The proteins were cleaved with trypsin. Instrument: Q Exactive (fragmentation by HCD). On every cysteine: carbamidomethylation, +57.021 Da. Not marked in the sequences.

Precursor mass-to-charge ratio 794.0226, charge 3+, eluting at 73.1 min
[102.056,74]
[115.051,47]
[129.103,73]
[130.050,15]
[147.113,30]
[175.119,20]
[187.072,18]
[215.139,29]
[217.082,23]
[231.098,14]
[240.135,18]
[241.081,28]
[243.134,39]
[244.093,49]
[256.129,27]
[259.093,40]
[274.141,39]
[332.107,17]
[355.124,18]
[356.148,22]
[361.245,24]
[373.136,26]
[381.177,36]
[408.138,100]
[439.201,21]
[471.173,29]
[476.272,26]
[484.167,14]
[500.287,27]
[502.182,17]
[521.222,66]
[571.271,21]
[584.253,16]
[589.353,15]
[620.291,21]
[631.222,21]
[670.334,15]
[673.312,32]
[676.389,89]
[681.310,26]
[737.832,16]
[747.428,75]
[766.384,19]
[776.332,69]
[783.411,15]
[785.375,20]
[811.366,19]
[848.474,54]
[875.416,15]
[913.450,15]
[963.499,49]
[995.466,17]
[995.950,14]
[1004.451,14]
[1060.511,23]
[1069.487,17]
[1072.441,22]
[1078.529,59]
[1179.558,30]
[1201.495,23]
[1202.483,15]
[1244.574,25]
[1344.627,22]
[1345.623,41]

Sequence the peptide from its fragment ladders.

Precursor (3+) at m/z 794.0226: neutral mass 2379.046 Da.

y-ion series, C-terminus onward, starting at 19.018 (water plus a proton):
y1 147.113: +128.095 = K
y3 361.245: +214.132 = maybe L/I + T; order not shown
y4 476.272: +115.027 = D
y5 589.353: +113.081 = L/I
y6 676.389: +87.036 = S
y7 747.428: +71.039 = A
y8 848.474: +101.046 = T
y9 963.499: +115.025 = D
y10 1078.529: +115.030 = D
From the final y ion to the whole peptide (MH+): 1301.52 = a stretch of undetermined residues

Reading from the N-terminal end, the b series starts at a proton (1.007):
b ion 115.051: +114.044 = a gap consistent with N, or G + G
b ion 244.093: +129.042 = E
b ion 373.136: +129.043 = E
b ion 502.182: +129.046 = E
b ion 631.222: +129.040 = E
b ion 1072.441: +441.219 = a stretch of undetermined residues
b ion 1201.495: +129.054 = E

b 1201.495 plus y 1078.529 differs from the neutral mass plus two protons by 101.04 = T

These steps get as far as <gap 114.044>EEEE<gap 441.219>ETDDTASLD<gap 214.132>K, leaving the gaps open. L stands for leucine or isoleucine, which have the same mass.

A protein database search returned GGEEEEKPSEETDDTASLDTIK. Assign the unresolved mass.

114.044 Da is GG, whose residues add up to 114.043.
441.219 Da is KPSE, whose residues add up to 441.222.
214.132 Da is TI, whose residues add up to 214.132.
Calculated mass 2379.045 Da; observed 2379.046 Da.

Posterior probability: 0.99
Assigned peaks:
y1+: 147.113
y3+: 361.245
y4+: 476.272
y5+: 589.353
y6+: 676.389
y7+: 747.428
y8+: 848.474
y9+: 963.499
y10+: 1078.529
y16++: 875.416
b2+: 115.051
b3+: 244.093
b4+: 373.136
b5+: 502.182
b6+: 631.222
b10+: 1072.441
b11+: 1201.495
y1-H2O+: 129.103
y10-H2O+: 1060.511
y18-H2O++: 995.466
y18-NH3++: 995.950
b4-H2O+: 355.124
b5-H2O+: 484.167
int(GE): 187.072
int(TI): 215.139
int(SE): 217.082
int(ET): 231.098
int(EE-H2O): 241.081
int(EE): 259.093
int(TDD): 332.107
imm(E): 102.056